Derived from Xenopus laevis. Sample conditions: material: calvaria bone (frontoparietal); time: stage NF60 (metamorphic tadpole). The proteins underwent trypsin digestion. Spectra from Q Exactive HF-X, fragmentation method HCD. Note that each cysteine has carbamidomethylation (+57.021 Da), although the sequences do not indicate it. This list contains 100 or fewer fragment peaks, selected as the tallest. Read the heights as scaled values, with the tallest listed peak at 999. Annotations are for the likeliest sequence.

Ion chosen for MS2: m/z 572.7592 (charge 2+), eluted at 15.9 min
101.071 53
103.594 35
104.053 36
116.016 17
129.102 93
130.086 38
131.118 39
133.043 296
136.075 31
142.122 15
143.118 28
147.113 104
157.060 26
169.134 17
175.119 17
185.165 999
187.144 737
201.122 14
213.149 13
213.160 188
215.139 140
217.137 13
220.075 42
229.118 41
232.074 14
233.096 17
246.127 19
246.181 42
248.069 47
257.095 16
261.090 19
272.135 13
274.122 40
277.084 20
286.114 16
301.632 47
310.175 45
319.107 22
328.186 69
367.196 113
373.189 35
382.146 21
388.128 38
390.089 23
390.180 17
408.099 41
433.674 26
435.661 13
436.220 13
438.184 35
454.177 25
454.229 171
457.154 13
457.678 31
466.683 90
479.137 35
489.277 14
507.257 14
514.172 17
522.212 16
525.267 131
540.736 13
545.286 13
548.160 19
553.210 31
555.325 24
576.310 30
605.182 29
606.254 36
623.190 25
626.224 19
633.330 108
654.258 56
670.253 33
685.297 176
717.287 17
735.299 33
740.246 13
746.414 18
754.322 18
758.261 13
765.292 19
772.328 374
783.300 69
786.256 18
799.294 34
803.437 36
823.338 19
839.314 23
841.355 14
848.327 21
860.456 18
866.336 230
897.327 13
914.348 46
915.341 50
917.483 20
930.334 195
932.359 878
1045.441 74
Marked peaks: y1-H2O (129.102), y1-NH3 (130.086), immonium C(cam) (133.043), immonium Y (136.075), y1 (147.113), a2 (185.165), b2 (213.160), CS-CO internal (220.075), CA internal (232.074), IC-CO internal (246.127), CS internal (248.069), IC internal (274.122), y2 (310.175), SCA internal (319.107), y3 (367.196), b3 (373.189), CSC-H2O internal (390.089), CSC internal (408.099), y4-H2O (436.220), y4 (454.229), y8-H2O++ (457.678), y8++ (466.683), CSCA internal (479.137), y5-H2O (507.257), y5 (525.267), y6 (685.297), y7-H2O (754.322), y7 (772.328), y8-H2O (914.348), y8 (932.359), y9 (1045.441)
Candidate sequences:
1. VICSCASGYK - 99%
Modified residues: only the fixed ones; Formula: C47H77N13O16S2; Calculated monoisotopic mass: 1143.5053 Da; Matched intensity: 58%; Cleavages seen: 9 of 9; Neutral mass: 1143.504 Da; Stretches of unproven order: none